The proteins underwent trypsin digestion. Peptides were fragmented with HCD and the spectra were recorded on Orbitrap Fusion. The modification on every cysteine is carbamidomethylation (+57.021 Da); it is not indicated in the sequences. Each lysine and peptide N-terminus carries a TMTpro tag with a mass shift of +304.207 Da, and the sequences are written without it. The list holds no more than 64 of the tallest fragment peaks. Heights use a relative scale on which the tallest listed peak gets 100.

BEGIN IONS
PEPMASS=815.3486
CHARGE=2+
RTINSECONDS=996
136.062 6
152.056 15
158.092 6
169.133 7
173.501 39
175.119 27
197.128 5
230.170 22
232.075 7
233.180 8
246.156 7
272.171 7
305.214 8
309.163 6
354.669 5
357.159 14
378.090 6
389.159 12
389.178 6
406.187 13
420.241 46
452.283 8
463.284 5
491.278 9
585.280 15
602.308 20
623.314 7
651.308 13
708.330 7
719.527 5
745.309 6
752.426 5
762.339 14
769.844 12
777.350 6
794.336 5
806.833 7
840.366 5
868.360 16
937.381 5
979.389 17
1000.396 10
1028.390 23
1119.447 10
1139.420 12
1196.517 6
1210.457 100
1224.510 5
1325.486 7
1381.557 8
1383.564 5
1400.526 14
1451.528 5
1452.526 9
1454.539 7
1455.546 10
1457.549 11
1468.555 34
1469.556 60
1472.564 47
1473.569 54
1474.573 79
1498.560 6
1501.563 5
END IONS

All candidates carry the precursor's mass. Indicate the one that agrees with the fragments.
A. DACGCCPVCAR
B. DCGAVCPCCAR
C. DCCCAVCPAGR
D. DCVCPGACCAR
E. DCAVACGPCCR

A: DACGCCPVCAR. Matched b and y ions: 15 for A, 7 for B, 3 for C, 6 for D and 5 for E.

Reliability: confident
Peak assignments:
| m/z | ion |
|---|---|
| 175.119 | y(1) |
| 246.156 | y(2) |
| 406.187 | y(3) |
| 602.308 | y(5) |
| 762.339 | y(6) |
| 979.389 | y(8) |
| 1139.420 | y(9) |
| 1210.457 | y(10) |
| 420.241 | b(1) |
| 491.278 | b(2) |
| 651.308 | b(3) |
| 708.330 | b(4) |
| 868.360 | b(5) |
| 1028.390 | b(6) |
| 1224.510 | b(8) |
| 158.092 | y(1)-NH3 |
| 389.159 | y(3)-NH3 |
| 585.280 | y(5)-NH3 |
| 745.309 | y(6)-NH3 |
| 463.284 | a(2) |
| 623.314 | a(3) |
| 840.366 | a(5) |
| 1000.396 | a(6) |
| 1196.517 | a(8) |
| 806.833 | precursor-NH3^2+ |
| 357.159 | internal CPV |
| 378.090 | internal CGC |
| 305.214 | cleaved tag |